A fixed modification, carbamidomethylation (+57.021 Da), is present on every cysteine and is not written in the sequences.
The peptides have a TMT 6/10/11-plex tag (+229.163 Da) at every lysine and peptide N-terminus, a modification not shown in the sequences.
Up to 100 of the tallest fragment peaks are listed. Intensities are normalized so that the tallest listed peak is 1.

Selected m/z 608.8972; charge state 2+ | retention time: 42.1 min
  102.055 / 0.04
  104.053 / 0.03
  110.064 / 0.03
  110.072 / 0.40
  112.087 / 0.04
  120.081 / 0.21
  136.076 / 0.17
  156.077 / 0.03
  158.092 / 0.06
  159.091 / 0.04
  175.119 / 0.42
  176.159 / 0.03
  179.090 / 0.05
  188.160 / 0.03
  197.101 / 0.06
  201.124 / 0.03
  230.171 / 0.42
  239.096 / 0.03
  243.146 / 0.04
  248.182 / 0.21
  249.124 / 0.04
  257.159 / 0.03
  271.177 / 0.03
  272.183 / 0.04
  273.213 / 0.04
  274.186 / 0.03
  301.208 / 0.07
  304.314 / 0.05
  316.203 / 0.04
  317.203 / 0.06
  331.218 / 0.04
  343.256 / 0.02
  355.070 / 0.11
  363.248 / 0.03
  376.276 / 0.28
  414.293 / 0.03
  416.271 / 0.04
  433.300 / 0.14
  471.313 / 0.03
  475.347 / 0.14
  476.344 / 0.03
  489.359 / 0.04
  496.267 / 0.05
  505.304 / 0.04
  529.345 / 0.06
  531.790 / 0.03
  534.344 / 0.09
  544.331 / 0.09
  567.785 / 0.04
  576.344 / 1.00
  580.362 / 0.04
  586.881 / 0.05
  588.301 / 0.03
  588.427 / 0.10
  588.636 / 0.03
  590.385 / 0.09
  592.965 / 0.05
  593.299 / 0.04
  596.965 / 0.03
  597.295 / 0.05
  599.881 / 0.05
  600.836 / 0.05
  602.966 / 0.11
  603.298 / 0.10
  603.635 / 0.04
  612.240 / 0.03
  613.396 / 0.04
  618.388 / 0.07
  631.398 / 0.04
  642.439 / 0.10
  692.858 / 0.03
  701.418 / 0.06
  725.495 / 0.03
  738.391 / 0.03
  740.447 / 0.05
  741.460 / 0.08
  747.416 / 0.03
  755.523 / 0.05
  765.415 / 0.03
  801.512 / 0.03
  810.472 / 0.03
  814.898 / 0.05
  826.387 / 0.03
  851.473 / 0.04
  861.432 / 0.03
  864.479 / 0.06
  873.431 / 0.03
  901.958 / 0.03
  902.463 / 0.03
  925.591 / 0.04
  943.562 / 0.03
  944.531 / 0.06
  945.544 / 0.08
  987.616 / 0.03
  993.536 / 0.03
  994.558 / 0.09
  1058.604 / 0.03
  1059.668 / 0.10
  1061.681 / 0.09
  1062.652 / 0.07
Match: SVILISTVR
Probability correct: 90%
Lower-ranked matches: none in contention
PTMs: only the fixed ones | Chemical formula: C52[13C]4H102N13[15N]O15 | Calculated monoisotopic mass: 1215.7754 Da | Bond coverage: 7 of 8 | Taxon: Rattus norvegicus
Peak assignments:
175.119,y1
274.186,y2
801.512,y7
317.203,b1
416.271,b2
529.345,b3
642.439,b4
755.523,b5
158.092,y1-NH3
257.159,y2-NH3
925.591,b7-H2O
599.881,precursor-H2O^2
112.087,Imm-R-NH3
230.171,tag ion

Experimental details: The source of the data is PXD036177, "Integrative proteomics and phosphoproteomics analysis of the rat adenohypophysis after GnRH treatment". Sample source (organism): Rattus norvegicus. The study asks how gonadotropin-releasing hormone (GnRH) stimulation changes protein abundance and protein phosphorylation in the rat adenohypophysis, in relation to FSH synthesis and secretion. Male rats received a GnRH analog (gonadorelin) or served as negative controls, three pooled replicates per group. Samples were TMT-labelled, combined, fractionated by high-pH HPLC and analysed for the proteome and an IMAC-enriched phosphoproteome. Proteins were cut into peptides with trypsin. Run on Q Exactive HF, fragmented with HCD.